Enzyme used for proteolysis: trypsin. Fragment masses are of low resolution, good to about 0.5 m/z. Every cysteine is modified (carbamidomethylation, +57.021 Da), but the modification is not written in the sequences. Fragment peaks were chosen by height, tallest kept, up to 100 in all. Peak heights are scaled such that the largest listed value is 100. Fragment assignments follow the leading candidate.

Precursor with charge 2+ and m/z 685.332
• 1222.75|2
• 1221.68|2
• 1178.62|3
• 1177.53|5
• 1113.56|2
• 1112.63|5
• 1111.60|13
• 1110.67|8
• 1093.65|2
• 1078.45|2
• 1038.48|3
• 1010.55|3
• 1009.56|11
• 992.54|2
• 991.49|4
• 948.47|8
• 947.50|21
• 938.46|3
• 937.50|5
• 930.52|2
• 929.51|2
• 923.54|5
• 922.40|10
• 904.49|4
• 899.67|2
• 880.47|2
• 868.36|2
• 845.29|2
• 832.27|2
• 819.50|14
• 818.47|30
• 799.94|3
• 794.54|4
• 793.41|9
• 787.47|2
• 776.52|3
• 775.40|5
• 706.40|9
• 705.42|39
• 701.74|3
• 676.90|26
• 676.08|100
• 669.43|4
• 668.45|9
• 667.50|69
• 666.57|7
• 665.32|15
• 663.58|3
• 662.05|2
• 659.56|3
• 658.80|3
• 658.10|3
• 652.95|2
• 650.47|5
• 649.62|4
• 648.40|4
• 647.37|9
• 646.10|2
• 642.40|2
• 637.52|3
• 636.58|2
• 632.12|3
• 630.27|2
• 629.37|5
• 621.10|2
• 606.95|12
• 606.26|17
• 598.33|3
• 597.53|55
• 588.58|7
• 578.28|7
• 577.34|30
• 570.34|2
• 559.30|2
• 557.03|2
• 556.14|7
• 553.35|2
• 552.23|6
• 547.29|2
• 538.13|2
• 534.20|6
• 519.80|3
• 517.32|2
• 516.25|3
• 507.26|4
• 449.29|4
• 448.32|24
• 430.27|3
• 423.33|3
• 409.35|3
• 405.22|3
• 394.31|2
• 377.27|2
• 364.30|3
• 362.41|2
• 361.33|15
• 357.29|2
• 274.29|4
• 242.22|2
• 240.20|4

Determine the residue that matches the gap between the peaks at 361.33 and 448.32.
That is a gap of 86.99, so it matches serine (S) (residue mass 87.03).

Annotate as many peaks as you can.
274.29 y2; 361.33 y3; 448.32 y4; 577.34 y5; 705.42 y6; 818.47 y7; 947.50 y8; 1110.67 y9; 606.26 y10²⁺; 423.33 b4; 552.23 b5; 665.32 b6; 793.41 b7; 922.40 b8; 1009.56 b9; 430.27 y4-H2O; 559.30 y5-H2O; 929.51 y8-H2O; 597.53 y10-H2O²⁺; 242.22 b3-H2O; 405.22 b4-H2O; 534.20 b5-H2O; 647.37 b6-H2O; 775.40 b7-H2O; 904.49 b8-H2O; 991.49 b9-H2O; 1078.45 b10-H2O; 1177.53 b11-H2O; 676.08 p-H2O²⁺; 362.41 y3 13C; 449.29 y4 13C; 553.35 b5 13C; 578.28 y5 13C; 648.40 b6-H2O 13C; 706.40 y6 13C; 794.54 b7 13C; 819.50 y7 13C; 923.54 b8 13C; 948.47 y8 13C; 1010.55 b9 13C

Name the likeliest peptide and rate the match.
ASTYELQESSVR - almost certain

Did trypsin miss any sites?
Missed cleavages: none.

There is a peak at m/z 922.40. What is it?
The peak at m/z 922.40 is assigned to b8, which represents the first 8 residues (ASTYELQE), charge 1+.

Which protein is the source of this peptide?
Septin (CGI_10022558, K1QND2), residues 146 to 157 (not unique: other genes encoding it, 1).